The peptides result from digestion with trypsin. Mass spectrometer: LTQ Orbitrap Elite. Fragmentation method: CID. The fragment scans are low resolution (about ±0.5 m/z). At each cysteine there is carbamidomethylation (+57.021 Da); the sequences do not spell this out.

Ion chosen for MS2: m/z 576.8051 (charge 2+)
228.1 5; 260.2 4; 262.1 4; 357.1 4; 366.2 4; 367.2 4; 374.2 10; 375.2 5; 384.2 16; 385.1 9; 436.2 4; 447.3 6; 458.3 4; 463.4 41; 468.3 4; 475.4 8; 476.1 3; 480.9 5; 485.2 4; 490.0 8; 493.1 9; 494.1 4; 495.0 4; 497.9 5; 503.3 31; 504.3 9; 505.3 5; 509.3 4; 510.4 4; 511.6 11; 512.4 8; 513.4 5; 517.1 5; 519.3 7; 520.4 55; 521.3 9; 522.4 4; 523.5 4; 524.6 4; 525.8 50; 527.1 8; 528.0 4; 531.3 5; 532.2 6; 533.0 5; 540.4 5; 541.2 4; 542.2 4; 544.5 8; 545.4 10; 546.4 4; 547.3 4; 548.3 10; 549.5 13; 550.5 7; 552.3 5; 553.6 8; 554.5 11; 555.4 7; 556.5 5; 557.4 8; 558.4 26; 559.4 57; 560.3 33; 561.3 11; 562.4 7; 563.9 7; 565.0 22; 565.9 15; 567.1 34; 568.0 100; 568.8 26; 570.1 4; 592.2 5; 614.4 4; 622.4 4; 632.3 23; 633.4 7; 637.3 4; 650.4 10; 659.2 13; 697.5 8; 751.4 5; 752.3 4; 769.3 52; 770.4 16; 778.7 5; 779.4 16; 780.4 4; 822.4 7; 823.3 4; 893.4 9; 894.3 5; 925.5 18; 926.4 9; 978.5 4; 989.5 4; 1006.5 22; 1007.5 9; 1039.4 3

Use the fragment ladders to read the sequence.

Precursor m/z = 576.8051, charge = 2+, neutral mass = 1151.596 Da.

Beginning at water plus a proton (19.018), read the y ions from the C-terminus:
y2 260.2: +241.2 = a gap that may be K/Q + L/I (this step gives no order)
y3 374.2: +114.0 = N
y4 503.3: +129.1 = E
y5 632.3: +129.0 = E
y6 769.3: +137.0 = H
y ion 925.5: +156.2 = a gap that may be R, or G + V (this step gives no order)
y ion 1039.4: +113.9 = N
Interval from the last y ion to the full peptide (MH+): 113.2 = L/I

For the b series, read from the N-terminus and start from a proton (1.007):
b2 228.1: +227.1 = a gap that may be A + R, or K/Q + V, or L/I + N (this step gives no order)
b ion 384.2: +156.1 = a gap that may be R, or G + V (this step gives no order)
b ion 521.3: +137.1 = H
b ion 650.4: +129.1 = E
b ion 779.4: +129.0 = E
b ion 893.4: +114.0 = N
b ion 1006.5: +113.1 = L/I
Whole peptide (MH+, less water) minus the last b ion: 128.1 = K/Q

Putting the steps together: LN<gap 156.1>HEENL(K/Q). This is not a full sequence. I and L are not distinguished.

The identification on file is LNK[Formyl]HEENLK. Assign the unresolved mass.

Gap 156.1 -> K[Formyl] (156.090)
Peptide mass: 1151.593 Da (calculated).

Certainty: 90%
Annotation: b2 = 228.1, y2 = 260.2, b3-H2O = 366.2, y3 = 374.2, b3 = 384.2, y7^2 = 463.4, y4-H2O = 485.2, y4 = 503.3, y8^2 = 520.4, b4 = 521.3, b4 13C = 522.4, prec-H2O^2 = 568.0, y5-H2O = 614.4, a5 = 622.4, y5 = 632.3, b5 = 650.4, y6 = 769.3, y6 13C = 770.4, b6 = 779.4, b6 13C = 780.4, b7 = 893.4, b7 13C = 894.3, y7 = 925.5, y7 13C = 926.4, b8-NH3 = 989.5, b8 = 1006.5, b8 13C = 1007.5, y8 = 1039.4